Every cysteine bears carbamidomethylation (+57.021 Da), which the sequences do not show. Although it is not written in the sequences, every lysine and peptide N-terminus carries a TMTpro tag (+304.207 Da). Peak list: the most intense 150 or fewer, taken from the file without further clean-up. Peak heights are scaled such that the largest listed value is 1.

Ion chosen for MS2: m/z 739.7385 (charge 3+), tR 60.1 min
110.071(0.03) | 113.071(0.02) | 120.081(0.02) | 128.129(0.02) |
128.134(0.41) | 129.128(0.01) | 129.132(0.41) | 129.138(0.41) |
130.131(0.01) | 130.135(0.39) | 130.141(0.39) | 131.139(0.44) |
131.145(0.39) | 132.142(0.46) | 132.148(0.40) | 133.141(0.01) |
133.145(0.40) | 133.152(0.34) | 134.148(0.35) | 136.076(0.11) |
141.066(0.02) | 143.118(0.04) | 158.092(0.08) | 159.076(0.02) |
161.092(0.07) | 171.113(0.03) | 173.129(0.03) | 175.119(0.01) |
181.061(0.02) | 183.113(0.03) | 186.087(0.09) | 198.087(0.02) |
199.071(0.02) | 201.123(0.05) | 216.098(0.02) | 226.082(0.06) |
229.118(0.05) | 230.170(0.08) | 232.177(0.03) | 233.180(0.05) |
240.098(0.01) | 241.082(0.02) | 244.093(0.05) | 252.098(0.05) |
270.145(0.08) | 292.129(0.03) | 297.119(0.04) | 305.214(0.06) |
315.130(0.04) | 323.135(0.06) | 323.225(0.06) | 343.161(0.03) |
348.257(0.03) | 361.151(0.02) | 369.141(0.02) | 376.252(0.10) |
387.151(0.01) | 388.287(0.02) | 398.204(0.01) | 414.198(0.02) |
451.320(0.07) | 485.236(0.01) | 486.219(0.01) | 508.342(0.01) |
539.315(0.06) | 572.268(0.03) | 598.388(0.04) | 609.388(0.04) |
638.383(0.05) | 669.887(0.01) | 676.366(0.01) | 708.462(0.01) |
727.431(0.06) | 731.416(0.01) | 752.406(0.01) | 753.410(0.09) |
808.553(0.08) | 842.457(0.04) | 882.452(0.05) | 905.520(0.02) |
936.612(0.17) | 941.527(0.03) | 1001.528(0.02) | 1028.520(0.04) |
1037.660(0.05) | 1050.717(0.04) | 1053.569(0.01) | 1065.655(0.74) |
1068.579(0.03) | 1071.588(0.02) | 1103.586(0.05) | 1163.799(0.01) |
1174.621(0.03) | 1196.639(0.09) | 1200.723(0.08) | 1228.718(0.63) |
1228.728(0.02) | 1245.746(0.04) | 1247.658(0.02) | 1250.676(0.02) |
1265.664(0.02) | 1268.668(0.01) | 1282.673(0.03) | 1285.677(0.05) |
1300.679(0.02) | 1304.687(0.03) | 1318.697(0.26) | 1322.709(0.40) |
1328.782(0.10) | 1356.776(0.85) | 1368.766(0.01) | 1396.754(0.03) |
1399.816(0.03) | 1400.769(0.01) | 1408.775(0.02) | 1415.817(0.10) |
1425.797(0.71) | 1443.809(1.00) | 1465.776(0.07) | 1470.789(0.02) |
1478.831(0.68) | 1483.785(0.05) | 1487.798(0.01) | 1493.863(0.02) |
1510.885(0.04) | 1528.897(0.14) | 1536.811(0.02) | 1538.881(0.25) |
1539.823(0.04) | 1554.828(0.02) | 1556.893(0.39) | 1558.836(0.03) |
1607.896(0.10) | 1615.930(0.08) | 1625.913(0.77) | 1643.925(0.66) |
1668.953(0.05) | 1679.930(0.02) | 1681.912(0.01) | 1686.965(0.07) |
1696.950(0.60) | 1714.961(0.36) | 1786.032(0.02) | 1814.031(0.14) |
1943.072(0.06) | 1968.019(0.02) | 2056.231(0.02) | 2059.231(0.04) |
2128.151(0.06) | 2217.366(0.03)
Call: AKQEYQSLSAVENAA
Confidence: 99%
Next best: -
Share of listed intensity explained: 78% | Bond coverage: 14 of 14 | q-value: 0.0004 | Stretches of unproven order: none
Matched peaks: 128.129 = reporter, 128.134 = reporter, 129.128 = reporter, 129.132 = reporter, 129.138 = reporter, 130.131 = reporter, 130.135 = reporter, 130.141 = reporter, 131.139 = reporter, 131.145 = reporter, 132.142 = reporter, 132.148 = reporter, 133.141 = reporter, 133.145 = reporter, 133.152 = reporter, 134.148 = reporter, 136.076 = imm. Y, 141.066 = SA-H2O internal, 143.118 = AV-CO internal, 158.092 = NA-CO internal, 159.076 = SA internal, 161.092 = y2, 171.113 = AV internal, 173.129 = SL-CO internal, 183.113 = SL-H2O internal, 186.087 = NA internal, 198.087 = QS-H2O internal, 201.123 = SL internal, 216.098 = QS internal, 226.082 = EN-H2O internal, 229.118 = VE internal, 244.093 = EN internal, 292.129 = YQ internal, 297.119 = ENA-H2O internal, 305.214 = intact tag, 315.130 = ENA internal, 343.161 = VEN internal, 348.257 = a1, 376.252 = b1, 387.151 = y4-NH3, 414.198 = AVEN internal, 485.236 = y5-H2O, 486.219 = y5-NH3, 669.887 = b6-H2O++, 808.553 = b2, 936.612 = b3, 1037.660 = a4, 1065.655 = b4, 1200.723 = a5, 1228.718 = b5, 1328.782 = a6, 1356.776 = b6, 1415.817 = a7, 1425.797 = b7-H2O, 1443.809 = b7, 1528.897 = a8, 1538.881 = b8-H2O, 1556.893 = b8, 1615.930 = a9, 1625.913 = b9-H2O, 1643.925 = b9, 1686.965 = a10, 1696.950 = b10-H2O, 1714.961 = b10, 1786.032 = a11, 1814.031 = b11, 1943.072 = b12, 2128.151 = b14

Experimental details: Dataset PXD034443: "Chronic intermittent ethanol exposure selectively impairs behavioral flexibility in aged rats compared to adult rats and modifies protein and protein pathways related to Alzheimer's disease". The sample comes from Rattus norvegicus. Cleavage enzyme: trypsin. Instrument = Q Exactive HF.